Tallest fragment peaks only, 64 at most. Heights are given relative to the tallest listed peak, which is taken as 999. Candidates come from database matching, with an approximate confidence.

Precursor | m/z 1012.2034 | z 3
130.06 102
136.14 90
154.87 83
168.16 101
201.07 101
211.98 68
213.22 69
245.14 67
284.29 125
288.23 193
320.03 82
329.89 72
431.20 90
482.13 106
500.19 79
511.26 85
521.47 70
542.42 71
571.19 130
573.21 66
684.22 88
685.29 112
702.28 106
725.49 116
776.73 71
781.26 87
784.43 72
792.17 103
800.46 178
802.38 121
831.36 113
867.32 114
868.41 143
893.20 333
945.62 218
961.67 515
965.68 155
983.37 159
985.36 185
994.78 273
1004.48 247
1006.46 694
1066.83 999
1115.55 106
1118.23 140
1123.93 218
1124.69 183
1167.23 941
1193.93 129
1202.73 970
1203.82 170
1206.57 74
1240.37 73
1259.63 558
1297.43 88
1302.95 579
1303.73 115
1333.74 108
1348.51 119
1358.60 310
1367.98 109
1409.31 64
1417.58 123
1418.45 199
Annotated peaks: 288.23 is y(2); 571.19 is y(5); 800.46 is y(7); 893.20 is y(16)(2+); 961.67 is y(17)(2+); 1066.83 is y(19)(2+); 1123.93 is y(20)(2+); 1167.23 is y(21)(2+); 1202.73 is y(22)(2+); 1259.63 is y(23)(2+); 1302.95 is y(24)(2+); 1417.58 is y(26)(2+); 945.62 is y(26)(3+); 201.07 is b(2); 431.20 is b(4); 702.28 is b(7); 1004.48 is b(19)(2+); 1118.23 is b(21)(2+); 500.19 is b(5)-H2O; 684.22 is b(7)-H2O; 983.37 is b(10)-NH3; 802.38 is y(22)(3+) or y(15)-H2O(2+); 1006.46 is prec-H2O(3+); 136.14 is Imm-Y
Ranked matches:
1) EATESLASNPIHYRPVAVALDTKGPEIR [secure]
Mods: none; Monoisotopic mass: 3033.5883 Da; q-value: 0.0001

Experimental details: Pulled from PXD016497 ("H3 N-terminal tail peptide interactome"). Source organism: Xenopus laevis. Sample details: material: egg extract; extract: biotinylated H3.3 N-terminal tail peptide pull-down, streptavidin beads. Proteins were proteolysed with trypsin. The mass spectrometer used was Orbitrap Fusion, with HCD as the fragmentation method. MS2 resolution: low (0.5 m/z tolerance).